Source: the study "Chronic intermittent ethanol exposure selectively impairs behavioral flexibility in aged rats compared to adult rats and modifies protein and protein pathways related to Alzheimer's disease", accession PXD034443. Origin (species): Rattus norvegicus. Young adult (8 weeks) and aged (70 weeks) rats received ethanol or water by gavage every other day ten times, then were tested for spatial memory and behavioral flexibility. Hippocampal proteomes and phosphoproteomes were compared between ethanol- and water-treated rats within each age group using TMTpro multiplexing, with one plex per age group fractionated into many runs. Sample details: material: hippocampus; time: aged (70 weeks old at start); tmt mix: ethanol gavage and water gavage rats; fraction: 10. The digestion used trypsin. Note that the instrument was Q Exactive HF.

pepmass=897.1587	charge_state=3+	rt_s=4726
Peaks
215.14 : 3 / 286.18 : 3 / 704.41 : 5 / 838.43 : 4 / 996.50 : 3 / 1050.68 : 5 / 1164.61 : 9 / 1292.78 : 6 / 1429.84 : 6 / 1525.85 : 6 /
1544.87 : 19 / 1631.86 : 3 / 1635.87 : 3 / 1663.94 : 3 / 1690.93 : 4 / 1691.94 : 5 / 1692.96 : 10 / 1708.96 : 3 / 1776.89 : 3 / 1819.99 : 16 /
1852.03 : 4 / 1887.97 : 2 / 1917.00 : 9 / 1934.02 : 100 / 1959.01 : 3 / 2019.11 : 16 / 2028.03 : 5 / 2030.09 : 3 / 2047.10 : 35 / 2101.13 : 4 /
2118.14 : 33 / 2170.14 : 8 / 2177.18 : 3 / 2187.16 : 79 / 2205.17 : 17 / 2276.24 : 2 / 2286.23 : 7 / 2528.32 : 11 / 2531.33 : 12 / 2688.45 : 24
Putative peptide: [TMTpro]-SVTMDSAPK[TMTpro]PFTDVSIVMR
Probability: 60%
Labelled peaks:
704.41  y6
838.43  b5
996.50  b7
1164.61  y10
1525.85  b9
1852.03  y14